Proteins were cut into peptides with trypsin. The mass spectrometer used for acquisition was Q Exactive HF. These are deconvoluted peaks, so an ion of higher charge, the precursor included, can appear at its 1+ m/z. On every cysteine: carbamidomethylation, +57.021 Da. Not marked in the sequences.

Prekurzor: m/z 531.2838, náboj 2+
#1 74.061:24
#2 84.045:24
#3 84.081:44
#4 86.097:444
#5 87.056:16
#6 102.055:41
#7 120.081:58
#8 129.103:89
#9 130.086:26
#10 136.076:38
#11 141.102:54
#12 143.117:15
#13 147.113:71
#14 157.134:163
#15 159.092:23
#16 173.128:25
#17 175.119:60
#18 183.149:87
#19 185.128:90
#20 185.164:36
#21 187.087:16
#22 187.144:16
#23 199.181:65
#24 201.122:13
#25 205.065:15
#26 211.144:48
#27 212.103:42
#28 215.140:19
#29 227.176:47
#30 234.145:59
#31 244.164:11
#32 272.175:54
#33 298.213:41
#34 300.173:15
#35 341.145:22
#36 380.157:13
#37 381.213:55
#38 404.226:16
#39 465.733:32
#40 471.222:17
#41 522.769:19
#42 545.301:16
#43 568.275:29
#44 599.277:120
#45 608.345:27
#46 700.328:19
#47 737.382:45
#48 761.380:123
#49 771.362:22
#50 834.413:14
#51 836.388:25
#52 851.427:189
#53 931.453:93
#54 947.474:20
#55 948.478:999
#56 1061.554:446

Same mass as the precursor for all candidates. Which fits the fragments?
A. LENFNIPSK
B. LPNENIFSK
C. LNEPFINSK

The answer is B.

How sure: 0.99
Peaks accounted for: {"y1": 147.11, "y2": 234.15, "y3": 381.21, "y5": 608.35, "y6": 737.38, "y7": 851.43, "y8": 948.48, "b2": 211.14, "b5": 568.28, "y1-H2O": 129.10, "y1-NH3": 130.09, "y8-NH3": 931.45, "y8-H2O^2": 465.73, "a2": 183.15, "precursor-NH3^2": 522.77, "PN internal": 212.10, "PNE internal": 341.15, "NENI internal": 471.22, "imm E-H2O": 84.05, "imm K-NH3": 84.08, "imm L/I": 86.10, "imm N": 87.06, "imm E": 102.06, "imm F": 120.08}